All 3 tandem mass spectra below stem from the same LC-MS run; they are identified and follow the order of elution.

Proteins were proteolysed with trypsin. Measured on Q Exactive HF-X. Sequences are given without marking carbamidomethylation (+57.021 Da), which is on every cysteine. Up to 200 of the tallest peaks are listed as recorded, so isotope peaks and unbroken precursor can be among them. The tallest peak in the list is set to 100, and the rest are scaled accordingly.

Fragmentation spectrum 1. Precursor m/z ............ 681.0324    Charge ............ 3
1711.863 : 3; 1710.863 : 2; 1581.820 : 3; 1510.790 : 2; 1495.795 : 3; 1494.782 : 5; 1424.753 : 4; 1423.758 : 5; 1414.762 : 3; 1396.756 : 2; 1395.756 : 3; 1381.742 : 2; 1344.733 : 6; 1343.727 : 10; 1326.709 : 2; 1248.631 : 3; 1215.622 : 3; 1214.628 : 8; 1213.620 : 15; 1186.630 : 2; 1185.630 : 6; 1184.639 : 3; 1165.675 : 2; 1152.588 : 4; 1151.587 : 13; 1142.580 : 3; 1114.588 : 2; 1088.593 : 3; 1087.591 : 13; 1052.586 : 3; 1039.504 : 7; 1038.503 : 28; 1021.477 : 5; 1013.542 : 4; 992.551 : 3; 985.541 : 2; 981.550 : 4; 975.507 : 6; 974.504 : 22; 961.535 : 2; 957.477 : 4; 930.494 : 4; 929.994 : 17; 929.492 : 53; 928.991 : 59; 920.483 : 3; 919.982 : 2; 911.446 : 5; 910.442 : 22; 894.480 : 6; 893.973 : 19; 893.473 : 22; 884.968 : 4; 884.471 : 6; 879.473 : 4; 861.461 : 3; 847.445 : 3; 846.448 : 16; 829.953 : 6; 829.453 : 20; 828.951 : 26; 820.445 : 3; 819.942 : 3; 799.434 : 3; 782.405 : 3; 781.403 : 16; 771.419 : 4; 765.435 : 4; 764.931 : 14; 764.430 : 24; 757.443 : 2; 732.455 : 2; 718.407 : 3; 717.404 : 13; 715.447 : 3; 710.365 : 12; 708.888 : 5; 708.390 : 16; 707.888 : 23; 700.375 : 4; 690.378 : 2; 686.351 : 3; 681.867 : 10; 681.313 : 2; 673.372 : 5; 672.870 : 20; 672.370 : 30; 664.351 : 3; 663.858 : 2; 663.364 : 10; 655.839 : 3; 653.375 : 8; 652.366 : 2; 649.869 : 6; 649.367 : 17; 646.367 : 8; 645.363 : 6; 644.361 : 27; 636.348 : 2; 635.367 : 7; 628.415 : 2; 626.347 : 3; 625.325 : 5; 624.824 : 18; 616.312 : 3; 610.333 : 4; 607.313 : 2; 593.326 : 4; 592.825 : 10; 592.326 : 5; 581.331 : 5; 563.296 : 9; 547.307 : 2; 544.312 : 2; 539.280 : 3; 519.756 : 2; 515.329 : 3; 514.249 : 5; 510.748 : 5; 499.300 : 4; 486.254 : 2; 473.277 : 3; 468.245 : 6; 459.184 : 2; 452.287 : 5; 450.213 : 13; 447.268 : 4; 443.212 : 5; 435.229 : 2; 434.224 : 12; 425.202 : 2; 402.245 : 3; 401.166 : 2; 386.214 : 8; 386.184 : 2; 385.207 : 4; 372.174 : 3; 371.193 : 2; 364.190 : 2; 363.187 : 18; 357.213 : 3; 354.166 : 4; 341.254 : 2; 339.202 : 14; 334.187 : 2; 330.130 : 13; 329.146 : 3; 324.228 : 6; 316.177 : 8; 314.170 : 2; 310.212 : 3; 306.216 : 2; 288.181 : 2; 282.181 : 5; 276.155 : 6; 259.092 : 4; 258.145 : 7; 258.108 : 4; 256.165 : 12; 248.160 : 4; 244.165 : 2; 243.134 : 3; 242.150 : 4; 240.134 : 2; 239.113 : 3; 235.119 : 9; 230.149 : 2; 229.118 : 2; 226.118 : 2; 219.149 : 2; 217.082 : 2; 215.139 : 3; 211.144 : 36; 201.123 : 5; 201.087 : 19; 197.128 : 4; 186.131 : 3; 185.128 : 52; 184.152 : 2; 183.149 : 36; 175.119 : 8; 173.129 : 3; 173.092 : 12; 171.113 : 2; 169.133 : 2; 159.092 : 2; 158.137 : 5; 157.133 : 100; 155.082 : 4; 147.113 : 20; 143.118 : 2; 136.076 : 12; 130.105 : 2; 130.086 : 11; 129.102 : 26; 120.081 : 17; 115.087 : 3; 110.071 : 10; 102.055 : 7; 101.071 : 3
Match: AIAEELAPERGFLPLASEK
Reliability: 90%
Chemical formula: C92H149N23O29 | Order not fixed by the main ion series: P8-R10, G11-F12
Identified fragments: {"102.055": "immonium E", "120.081": "immonium F", "129.102": "y_1-H2O", "130.086": "y_1-NH3", "130.105": "y_1-H2O M+1", "147.113": "y_1", "157.133": "a_2", "158.137": "a_2 M+1", "173.092": "y_3-H2O++", "185.128": "b_2", "186.131": "b_2 M+1", "201.087": "int(AE)", "215.139": "int(EL-CO)", "217.082": "int(SE)", "243.134": "int(EL)", "256.165": "b_3", "258.145": "y_2-H2O", "259.092": "int(EE)", "276.155": "y_2", "282.181": "int(LAP)", "314.170": "y_6-NH3++", "330.130": "int(AEE)", "354.166": "int(EEL-H2O)", "357.213": "a_4", "363.187": "y_3", "364.190": "y_3 M+1", "372.174": "int(EEL)", "385.207": "b_4", "434.224": "y_4", "435.229": "y_4 M+1", "443.212": "int(IAEE)", "486.254": "a_5", "514.249": "b_5", "547.307": "y_5", "626.347": "y_6-H2O", "644.361": "y_6", "645.363": "y_6 M+1", "663.364": "y_12-H2O++", "672.370": "y_12++", "672.870": "y_12++ M+1", "673.372": "y_12++ M+2", "700.375": "int(PERGFL)", "707.888": "y_13++", "708.390": "y_13++ M+1", "708.888": "y_13++ M+2", "757.443": "y_7", "764.430": "y_14++", "764.931": "y_14++ M+1", "765.435": "y_14++ M+2", "819.942": "y_15-H2O++", "820.445": "y_15-H2O++ M+1", "828.951": "y_15++", "829.453": "y_15++ M+1", "829.953": "y_15++ M+2", "884.471": "y_16-H2O++", "884.968": "y_16-H2O++ M+1", "893.473": "y_16++", "893.973": "y_16++ M+1", "894.480": "y_16++ M+2", "919.982": "y_17-H2O++", "920.483": "y_17-NH3++", "928.991": "y_17++", "929.492": "y_17++ M+1", "929.994": "y_17++ M+2", "930.494": "y_17++ M+3", "961.535": "y_9", "985.541": "y_18++", "1326.709": "y_12-NH3", "1343.727": "y_12", "1344.733": "y_12 M+1", "1414.762": "y_13", "1494.782": "b_14", "1495.795": "b_14 M+1"}
Apparently also in the isolation window: LPIQEAFLGAM[Oxidation]R [z=2] - y_1 175.119, b_2 211.144, b_3 324.228, y_4 450.213, b_4 452.287, y_5 563.296, b_5 581.331, b_6 652.366, y_6 710.365, y_7 781.403, b_7 799.434, y_8 910.442, y_9 1038.503, y_10 1151.587, y_11 1248.631

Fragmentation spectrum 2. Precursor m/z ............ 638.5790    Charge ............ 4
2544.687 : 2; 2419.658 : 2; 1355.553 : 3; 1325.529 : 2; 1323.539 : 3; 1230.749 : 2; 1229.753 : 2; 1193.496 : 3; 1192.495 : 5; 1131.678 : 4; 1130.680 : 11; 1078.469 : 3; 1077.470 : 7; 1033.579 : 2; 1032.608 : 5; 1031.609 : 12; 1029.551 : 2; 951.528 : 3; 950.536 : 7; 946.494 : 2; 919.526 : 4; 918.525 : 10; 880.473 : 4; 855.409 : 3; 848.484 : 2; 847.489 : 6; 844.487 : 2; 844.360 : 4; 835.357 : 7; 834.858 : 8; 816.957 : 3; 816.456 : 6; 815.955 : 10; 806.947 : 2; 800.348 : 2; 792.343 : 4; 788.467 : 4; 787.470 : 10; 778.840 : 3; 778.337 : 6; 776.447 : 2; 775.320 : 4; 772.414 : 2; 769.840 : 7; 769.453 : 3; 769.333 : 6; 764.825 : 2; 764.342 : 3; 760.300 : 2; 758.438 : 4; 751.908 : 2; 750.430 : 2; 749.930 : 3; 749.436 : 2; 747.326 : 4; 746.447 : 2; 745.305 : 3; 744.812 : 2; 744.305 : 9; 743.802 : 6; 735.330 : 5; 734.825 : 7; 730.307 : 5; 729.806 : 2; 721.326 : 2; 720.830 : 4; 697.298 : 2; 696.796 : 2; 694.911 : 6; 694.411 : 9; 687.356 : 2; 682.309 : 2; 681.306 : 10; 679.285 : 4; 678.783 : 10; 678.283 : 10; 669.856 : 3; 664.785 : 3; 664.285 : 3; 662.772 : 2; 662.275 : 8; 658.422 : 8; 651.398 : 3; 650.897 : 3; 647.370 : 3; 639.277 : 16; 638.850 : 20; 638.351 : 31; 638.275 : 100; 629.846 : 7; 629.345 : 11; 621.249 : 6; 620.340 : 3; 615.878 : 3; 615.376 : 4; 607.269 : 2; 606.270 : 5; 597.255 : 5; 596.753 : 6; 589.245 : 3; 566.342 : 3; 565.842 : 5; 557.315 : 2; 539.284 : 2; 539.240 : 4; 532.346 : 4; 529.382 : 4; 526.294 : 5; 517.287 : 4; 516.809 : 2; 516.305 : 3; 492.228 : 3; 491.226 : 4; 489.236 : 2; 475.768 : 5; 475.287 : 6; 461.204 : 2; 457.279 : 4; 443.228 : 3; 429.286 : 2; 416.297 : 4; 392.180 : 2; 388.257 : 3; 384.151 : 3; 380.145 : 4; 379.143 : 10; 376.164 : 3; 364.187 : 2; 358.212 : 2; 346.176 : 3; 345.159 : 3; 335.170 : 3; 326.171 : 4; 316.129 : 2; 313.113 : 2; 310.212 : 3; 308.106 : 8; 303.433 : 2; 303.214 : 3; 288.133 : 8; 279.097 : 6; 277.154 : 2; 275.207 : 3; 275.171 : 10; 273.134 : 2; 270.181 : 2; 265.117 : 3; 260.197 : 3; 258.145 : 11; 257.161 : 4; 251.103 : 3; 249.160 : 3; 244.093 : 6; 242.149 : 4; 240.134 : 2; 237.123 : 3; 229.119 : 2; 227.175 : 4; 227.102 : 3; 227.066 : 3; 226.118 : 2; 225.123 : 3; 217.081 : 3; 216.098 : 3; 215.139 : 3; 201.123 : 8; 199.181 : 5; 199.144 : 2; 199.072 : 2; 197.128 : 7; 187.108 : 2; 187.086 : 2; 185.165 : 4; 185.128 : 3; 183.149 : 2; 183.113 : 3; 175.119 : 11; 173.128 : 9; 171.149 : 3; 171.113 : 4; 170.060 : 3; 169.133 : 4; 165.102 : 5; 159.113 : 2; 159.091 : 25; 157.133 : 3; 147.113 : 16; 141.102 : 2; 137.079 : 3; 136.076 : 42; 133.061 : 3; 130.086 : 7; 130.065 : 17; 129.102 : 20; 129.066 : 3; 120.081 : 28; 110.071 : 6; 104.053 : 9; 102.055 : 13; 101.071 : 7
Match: FCALNWEDQSAVVLATVDKEKK
Reliability: 99%
Chemical formula: C113H179N29O36S | Order not fixed by the main ion series: F1-C2, K19-E20
Identified fragments: {"101.071": "immonium Q", "102.055": "immonium E", "120.081": "immonium F", "129.102": "y_1-H2O", "130.086": "y_1-NH3", "147.113": "y_1", "159.091": "immonium W", "240.134": "int(SAV-H2O)", "258.145": "int(SAV)", "270.181": "int(AVV)", "275.207": "y_2", "308.106": "b_2", "345.159": "int(CAL)", "379.143": "b_3", "380.145": "b_3 M+1", "516.305": "y_9++", "516.809": "y_9++ M+1", "532.346": "y_4", "565.842": "y_10++", "566.342": "y_10++ M+1", "589.245": "b_5-NH3", "606.270": "b_5", "607.269": "b_5 M+1", "615.376": "y_11++", "615.878": "y_11++ M+1", "647.370": "y_5", "650.897": "y_12++", "651.398": "y_12++ M+1", "687.356": "y_18+++", "694.411": "y_13++", "694.911": "y_13++ M+1", "746.447": "y_6", "749.436": "y_14-H2O++", "749.930": "y_14-NH3++", "750.430": "y_14-NH3++ M+1", "758.438": "y_14++", "775.320": "b_6-NH3", "792.343": "b_6", "806.947": "y_15-H2O++", "815.955": "y_15++", "816.456": "y_15++ M+1", "816.957": "y_15++ M+2", "847.489": "y_7", "880.473": "y_16++", "918.525": "y_8", "919.526": "y_8 M+1", "1031.609": "y_9", "1032.608": "y_9 M+1", "1130.680": "y_10", "1131.678": "y_10 M+1", "1229.753": "y_11", "1230.749": "y_11 M+1"}

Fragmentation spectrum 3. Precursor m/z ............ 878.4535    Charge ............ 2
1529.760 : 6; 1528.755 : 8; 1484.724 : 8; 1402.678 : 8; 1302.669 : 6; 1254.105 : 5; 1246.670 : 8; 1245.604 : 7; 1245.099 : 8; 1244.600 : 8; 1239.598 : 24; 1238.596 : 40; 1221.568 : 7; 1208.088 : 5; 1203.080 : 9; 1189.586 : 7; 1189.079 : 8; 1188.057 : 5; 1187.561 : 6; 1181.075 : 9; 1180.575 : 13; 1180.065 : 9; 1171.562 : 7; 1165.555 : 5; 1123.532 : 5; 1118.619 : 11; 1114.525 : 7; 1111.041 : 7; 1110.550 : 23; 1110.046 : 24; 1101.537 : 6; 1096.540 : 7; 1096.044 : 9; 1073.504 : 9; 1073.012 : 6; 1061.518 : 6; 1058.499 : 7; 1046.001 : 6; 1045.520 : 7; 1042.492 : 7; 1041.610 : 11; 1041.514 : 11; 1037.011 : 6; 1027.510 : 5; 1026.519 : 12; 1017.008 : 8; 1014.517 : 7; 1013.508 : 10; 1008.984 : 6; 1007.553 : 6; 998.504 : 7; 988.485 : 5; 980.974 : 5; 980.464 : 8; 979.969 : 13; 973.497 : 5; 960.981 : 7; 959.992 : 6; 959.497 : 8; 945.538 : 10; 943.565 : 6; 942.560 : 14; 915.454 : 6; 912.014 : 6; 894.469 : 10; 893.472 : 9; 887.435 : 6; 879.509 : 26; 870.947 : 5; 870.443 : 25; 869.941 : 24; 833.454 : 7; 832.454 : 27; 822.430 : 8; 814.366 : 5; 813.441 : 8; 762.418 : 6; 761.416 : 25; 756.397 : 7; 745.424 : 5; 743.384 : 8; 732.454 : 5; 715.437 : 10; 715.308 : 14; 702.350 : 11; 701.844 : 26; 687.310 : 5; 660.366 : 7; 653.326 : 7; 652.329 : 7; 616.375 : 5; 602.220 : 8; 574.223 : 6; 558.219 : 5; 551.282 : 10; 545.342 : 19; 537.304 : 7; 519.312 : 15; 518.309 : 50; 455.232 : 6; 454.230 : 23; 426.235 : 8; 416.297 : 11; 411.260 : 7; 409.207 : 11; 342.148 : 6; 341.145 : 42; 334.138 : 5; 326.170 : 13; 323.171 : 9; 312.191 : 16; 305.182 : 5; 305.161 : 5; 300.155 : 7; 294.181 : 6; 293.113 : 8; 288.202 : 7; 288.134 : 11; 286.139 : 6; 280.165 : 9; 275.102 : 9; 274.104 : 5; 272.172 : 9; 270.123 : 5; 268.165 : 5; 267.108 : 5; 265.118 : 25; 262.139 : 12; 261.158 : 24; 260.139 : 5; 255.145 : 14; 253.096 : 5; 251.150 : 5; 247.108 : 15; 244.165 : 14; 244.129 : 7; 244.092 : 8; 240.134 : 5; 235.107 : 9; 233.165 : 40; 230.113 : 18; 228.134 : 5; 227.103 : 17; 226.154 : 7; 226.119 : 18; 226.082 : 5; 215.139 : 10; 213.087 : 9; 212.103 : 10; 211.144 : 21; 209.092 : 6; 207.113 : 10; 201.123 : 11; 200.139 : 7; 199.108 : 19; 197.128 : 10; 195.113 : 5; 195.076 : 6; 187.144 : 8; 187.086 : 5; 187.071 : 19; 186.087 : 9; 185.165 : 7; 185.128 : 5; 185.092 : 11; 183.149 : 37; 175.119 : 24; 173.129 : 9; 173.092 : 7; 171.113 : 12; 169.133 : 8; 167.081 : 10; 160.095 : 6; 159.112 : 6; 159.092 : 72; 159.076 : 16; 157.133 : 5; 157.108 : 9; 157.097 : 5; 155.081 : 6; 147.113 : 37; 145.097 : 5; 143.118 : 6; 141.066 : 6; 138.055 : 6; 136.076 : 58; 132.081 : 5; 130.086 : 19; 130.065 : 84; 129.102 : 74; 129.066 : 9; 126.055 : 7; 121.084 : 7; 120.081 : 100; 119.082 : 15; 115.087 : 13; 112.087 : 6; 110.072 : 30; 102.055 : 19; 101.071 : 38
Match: RAPEFAAPWPDFVPR
Reliability: 90%
Chemical formula: C84H118N22O20 | Order not fixed by the main ion series: R1-A2, P3-E4, F5-A7, P8-W9, P10-D11, F12-V13
Identified fragments: {"102.055": "immonium E", "112.087": "immonium R-NH3", "120.081": "immonium F", "121.084": "immonium F M+1", "157.108": "y_1-H2O", "159.092": "immonium W", "160.095": "immonium W M+1", "175.119": "y_1", "240.134": "int(AAP)", "255.145": "y_2-NH3", "272.172": "y_2", "518.309": "y_4", "743.384": "b_7", "822.430": "b_8-H2O", "869.941": "prec-NH3++", "870.443": "prec-NH3++ M+1", "870.947": "prec-NH3++ M+2", "1026.519": "b_9", "1221.568": "b_11-NH3", "1238.596": "b_11", "1239.598": "b_11 M+1", "1302.669": "y_11", "1484.724": "b_13", "1528.755": "y_13", "1529.760": "y_13 M+1"}
Apparently also in the isolation window: DSFDHLVGGIPVTLSAK [z=2] - y_1 147.113, y_3 305.182, y_5 519.312, b_5 602.220, b_6 715.308, y_7 715.437, y_10 942.560